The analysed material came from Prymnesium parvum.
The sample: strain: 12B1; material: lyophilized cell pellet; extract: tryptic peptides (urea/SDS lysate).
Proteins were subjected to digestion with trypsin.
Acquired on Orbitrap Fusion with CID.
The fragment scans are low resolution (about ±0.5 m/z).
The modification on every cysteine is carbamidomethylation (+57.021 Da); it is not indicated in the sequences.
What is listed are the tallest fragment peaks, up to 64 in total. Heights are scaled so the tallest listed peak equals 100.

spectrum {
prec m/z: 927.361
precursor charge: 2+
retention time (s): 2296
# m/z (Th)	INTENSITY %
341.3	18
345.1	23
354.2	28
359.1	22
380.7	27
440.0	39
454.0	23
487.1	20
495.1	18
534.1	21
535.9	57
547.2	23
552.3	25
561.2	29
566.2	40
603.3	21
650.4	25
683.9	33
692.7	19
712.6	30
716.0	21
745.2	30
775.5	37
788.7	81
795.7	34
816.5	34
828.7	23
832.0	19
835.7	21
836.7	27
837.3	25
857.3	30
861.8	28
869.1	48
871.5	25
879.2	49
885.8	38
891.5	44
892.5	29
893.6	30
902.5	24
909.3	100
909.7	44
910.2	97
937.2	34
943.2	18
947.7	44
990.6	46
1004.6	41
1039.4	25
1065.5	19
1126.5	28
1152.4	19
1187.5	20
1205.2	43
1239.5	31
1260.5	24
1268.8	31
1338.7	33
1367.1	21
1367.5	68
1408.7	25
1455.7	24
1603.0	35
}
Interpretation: GQEMCDHYMSQPNEK
Chance of being right: 0.85
Other contenders: something unlisted (confidence 0.15)
Modified residues: only the fixed ones
Formula: C74H112N22O28S3
Explained intensity: 8%
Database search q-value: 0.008
Source protein: GS catalytic domain-containing protein (AB1Y20_008876, A0AB34ISR6)
Protein positions: 267-281
Protein's organism: Prymnesium parvum
Peak labels: 487.1: y4, 1152.4: b9, 1239.5: b10, 1367.5: b11, 1408.7: y11